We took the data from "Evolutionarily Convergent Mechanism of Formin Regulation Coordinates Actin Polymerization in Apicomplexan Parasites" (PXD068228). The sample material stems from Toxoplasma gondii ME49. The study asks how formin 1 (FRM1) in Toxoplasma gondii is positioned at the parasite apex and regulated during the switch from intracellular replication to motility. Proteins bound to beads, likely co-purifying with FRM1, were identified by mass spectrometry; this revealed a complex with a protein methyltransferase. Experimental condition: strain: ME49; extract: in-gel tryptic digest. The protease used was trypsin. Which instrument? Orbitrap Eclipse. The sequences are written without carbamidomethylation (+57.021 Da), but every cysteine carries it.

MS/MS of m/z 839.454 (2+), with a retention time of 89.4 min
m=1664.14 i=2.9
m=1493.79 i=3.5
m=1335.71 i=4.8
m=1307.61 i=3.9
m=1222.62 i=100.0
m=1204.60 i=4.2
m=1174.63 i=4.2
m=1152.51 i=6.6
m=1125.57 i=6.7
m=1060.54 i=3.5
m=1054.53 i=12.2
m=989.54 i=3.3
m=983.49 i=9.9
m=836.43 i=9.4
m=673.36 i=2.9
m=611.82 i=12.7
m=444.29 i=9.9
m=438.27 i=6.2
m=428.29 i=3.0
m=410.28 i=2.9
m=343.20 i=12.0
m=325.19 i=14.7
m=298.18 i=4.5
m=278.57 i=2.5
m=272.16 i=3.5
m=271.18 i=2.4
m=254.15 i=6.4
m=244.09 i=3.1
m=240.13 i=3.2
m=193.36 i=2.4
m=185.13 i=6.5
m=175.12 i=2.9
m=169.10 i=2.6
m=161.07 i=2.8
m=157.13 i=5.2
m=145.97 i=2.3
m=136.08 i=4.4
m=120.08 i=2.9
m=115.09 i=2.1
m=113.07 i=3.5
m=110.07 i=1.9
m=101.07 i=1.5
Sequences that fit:
#1 ALGTLPAAFYNDGVLR	confident
PTMs: none; Formula: C77H120N20O22; Calculated mass: 1676.8886 Da; Protein match: Uncharacterized protein (TGME49_267090, S8GGK0); Position in protein: 135-150; Measured neutral mass: 1676.893 Da
What each peak is: 120.08 imm F | 136.08 imm Y | 157.13 a2 | 169.10 internal PA | 175.12 y1 | 185.13 b2 | 240.13 internal PAA | 254.15 internal LGT-H2O | 271.18 y2-NH3 | 272.16 internal LGT | 325.19 b4-H2O | 343.20 b4 | 438.27 b5-H2O | 444.29 y4 | 611.82 y11++ | 673.36 y6 | 836.43 y7 | 983.49 y8 | 1054.53 y9 | 1125.57 y10 | 1204.60 y11-H2O | 1222.62 y11 | 1335.71 y12 | 1493.79 y14